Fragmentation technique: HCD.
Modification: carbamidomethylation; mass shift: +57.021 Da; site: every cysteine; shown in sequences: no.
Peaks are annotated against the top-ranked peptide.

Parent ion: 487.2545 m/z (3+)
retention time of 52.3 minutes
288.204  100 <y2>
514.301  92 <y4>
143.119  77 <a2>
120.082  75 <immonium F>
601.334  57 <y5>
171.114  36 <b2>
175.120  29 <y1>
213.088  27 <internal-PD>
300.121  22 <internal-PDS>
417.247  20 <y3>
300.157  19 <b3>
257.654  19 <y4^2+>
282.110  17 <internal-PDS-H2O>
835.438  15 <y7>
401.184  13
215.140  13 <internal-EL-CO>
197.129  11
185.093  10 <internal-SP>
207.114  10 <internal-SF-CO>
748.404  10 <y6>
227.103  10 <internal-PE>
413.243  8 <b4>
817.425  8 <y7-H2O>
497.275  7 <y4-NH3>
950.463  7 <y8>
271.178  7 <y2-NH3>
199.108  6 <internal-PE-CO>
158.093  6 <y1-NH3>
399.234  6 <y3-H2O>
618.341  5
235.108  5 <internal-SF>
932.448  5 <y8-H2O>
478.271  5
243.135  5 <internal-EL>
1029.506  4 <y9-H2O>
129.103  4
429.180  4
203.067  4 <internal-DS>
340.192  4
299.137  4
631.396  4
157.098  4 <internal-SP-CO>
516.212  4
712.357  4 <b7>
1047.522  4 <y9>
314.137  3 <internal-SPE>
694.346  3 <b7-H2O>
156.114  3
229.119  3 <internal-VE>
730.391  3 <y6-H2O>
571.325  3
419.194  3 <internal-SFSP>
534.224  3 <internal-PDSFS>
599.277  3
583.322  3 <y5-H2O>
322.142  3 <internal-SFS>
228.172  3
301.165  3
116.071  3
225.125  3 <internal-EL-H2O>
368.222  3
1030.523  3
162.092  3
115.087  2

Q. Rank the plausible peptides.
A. AVELPDSFSPELR
Match confidence: firm
Alternative assignments: none

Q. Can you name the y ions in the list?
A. y1, y2, y3, y4, y5, y6, y7, y8 and y9.

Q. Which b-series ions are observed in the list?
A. b2, b3, b4 and b7.

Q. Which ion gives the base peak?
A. The peak at m/z 288.204 is assigned to y2, which represents the last 2 residues (LR), charge 1+.

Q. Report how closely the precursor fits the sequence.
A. The deviation from the calculated m/z of 487.2524 is +4.2 ppm.